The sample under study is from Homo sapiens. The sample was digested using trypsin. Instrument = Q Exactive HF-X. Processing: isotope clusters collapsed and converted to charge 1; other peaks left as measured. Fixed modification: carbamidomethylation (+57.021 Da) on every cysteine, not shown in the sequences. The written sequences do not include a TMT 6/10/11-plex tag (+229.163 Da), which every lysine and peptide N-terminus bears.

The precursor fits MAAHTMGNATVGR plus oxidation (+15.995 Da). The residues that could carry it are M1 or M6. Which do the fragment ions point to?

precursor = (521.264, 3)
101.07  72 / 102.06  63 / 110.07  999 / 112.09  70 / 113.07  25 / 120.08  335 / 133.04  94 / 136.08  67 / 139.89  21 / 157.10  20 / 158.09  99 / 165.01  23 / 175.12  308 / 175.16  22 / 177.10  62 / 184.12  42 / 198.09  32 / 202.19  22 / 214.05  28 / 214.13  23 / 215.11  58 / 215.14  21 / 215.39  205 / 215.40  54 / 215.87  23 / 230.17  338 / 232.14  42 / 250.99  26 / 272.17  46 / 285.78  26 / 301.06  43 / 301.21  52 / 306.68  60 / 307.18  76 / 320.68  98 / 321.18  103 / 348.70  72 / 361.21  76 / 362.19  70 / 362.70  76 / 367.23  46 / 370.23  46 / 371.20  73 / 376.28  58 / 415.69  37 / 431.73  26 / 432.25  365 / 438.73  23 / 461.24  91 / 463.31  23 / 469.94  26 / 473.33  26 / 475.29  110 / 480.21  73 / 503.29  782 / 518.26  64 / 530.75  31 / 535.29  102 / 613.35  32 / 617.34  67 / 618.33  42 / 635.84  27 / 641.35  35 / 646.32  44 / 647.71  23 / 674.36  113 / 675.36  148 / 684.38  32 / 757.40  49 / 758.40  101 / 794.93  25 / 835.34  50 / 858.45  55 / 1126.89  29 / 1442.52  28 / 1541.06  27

Ion(s) b4++ at 320.68, b1 at 361.21 and b5++ at 371.20: match for M6, no match for M1. It sits on M6: MAAHTM(ox)GNATVGR.

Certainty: good, 95%
Ions assigned:
110.07: immonium H
503.29: b3
432.25: b2
230.17: cleaved tag
175.12: y1
674.36: y7
475.29: a3
158.09: y1-NH3
320.68: b4++
361.21: b1
371.20: b5++
362.19: b5-H2O++
112.09: immonium R-NH3
617.34: y6
215.11: y2-NH3
858.45: y9-CH4SO
757.40: y8-CH4SO
232.14: y2
214.13: y2-H2O
157.10: int. VG